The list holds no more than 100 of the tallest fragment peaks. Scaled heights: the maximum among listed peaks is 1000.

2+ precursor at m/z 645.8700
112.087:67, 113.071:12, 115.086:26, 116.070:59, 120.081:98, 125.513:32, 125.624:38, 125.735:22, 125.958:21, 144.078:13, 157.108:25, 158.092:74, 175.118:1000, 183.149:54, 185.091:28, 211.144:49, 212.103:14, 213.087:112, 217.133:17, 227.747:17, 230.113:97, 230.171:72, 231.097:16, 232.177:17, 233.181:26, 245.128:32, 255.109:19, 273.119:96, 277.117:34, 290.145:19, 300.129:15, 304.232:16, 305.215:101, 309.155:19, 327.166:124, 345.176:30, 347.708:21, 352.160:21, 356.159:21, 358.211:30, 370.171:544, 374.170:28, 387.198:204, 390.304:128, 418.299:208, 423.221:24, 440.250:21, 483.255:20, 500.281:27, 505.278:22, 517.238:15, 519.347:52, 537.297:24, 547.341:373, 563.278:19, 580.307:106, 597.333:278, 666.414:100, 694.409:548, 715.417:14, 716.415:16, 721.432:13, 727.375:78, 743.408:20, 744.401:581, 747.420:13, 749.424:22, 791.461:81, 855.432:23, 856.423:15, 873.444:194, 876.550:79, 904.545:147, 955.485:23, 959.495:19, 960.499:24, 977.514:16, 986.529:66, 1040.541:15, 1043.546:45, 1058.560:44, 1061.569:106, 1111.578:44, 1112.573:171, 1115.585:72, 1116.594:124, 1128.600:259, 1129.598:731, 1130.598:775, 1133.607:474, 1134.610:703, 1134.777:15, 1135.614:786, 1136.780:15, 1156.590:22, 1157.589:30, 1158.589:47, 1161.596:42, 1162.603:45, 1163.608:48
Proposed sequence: (tmtpro)-IEFPLPDR (0.99)
PTMs: a TMTpro tag on the N-terminus
Molecular formula: C54[13C]7H96N12[15N]2O16
Bond coverage: 7 of 7
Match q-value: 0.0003
From protein: 26S proteasome regulatory subunit 6B (PSMC4, P43686)
Residues: 331-338
Taxon: Homo sapiens
Order not fixed by the main ion series: none
Interpreted peaks: imm(R-17) at 112.087 | imm(F) at 120.081 | y1-18 at 157.108 | y1-17 at 158.092 | y1 at 175.118 | int. PL-28 at 183.149 | int. PD-28 at 185.091 | int. PL at 211.144 | int. PD at 213.087 | int. FP-28 at 217.133 | int. FP at 245.128 | y2-17 at 273.119 | int. EF at 277.117 | y2 at 290.145 | tag ion at 305.215 | int. EFP-18 at 356.159 | int. FPL at 358.211 | y3-17 at 370.171 | int. EFP at 374.170 | y3 at 387.198 | a1 at 390.304 | b1 at 418.299 | int. PLPD at 423.221 | y4-17 at 483.255 | y4 at 500.281 | a2 at 519.347 | b2 at 547.341 | y5-17 at 580.307 | y5 at 597.333 | a3 at 666.414 | b3 at 694.409 | y6-17 at 727.375 | y6 at 744.401 | b4 at 791.461 | y7-18 at 855.432 | y7-17 at 856.423 | y7 at 873.444 | a5 at 876.550 | b5 at 904.545

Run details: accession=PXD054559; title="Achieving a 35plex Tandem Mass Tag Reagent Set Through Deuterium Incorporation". Sample organism: Homo sapiens. Sample details: material: cells. The proteins had been digested by trypsin. MS/MS fragmentation: HCD.